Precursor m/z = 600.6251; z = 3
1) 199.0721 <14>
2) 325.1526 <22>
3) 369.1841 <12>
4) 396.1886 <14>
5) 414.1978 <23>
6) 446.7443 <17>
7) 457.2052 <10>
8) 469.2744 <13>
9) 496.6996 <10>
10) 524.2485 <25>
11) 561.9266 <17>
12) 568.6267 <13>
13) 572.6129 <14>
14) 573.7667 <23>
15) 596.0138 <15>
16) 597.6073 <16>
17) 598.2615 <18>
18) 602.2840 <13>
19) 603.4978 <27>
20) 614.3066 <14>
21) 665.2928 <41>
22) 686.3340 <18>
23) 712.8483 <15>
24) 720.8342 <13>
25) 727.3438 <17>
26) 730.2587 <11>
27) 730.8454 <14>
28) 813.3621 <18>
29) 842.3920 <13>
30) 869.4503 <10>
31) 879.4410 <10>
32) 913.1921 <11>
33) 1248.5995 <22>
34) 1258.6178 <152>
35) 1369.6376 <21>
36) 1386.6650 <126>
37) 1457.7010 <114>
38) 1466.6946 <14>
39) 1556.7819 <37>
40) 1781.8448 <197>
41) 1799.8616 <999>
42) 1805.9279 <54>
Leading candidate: ENVAQLHEK[hydroxyisobutyryl]METER, probable
Modifications: hydroxyisobutyrylation on K9
Calculated monoisotopic mass: 1798.8520 Da
Protein's organism: Mus musculus
Precursor neutral mass: 1798.853 Da
Order not shown by the fragments: E1-N2, L6-E8, M10-E13
Annotation: y5 = 665.2928; y6 = 879.4410; y9 = 1258.6178; y10 = 1386.6650; y11 = 1457.7010; y12 = 1556.7819; b4 = 414.1978; b13^2 = 813.3621; y10-17 = 1369.6376; y11-17^2 = 720.8342; b3-18 = 325.1526; b4-18 = 396.1886; b5-18 = 524.2485; b10-18 = 1248.5995; precursor = 1799.8616

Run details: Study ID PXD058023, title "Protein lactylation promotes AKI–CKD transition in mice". Source organism: Mus musculus. Recorded for this sample: material: kidney. Protein cleavage by trypsin. Mass spectrometer used: timsTOF Pro. These are deconvoluted peaks, so an ion of higher charge, the precursor included, can appear at its 1+ m/z.